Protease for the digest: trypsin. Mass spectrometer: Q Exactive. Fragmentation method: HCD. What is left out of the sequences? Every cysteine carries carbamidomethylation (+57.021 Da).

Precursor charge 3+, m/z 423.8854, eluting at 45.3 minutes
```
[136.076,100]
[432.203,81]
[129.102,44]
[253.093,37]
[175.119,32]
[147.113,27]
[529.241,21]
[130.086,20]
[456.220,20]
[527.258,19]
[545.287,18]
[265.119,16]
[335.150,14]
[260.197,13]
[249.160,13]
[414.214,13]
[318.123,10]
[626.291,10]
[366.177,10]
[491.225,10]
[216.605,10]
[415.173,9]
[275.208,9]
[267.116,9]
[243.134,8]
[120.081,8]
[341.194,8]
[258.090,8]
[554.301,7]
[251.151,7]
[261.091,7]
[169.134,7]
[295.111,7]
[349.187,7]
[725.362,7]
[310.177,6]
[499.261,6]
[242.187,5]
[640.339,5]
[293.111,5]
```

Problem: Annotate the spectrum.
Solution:
175.119	y1
335.150	y2
432.203	y3
216.605	y3(2+)
545.287	y4
414.214	b3
529.241	b4
626.291	b5
725.362	b6
318.123	y2-NH3
415.173	y3-NH3
249.160	a2
251.151	int(LH)
253.093	int(HD)
258.090	int(PC)
366.177	int(LHD)
136.076	imm Y

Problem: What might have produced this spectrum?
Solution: YLHDPVLPCR
Match probability: 0.99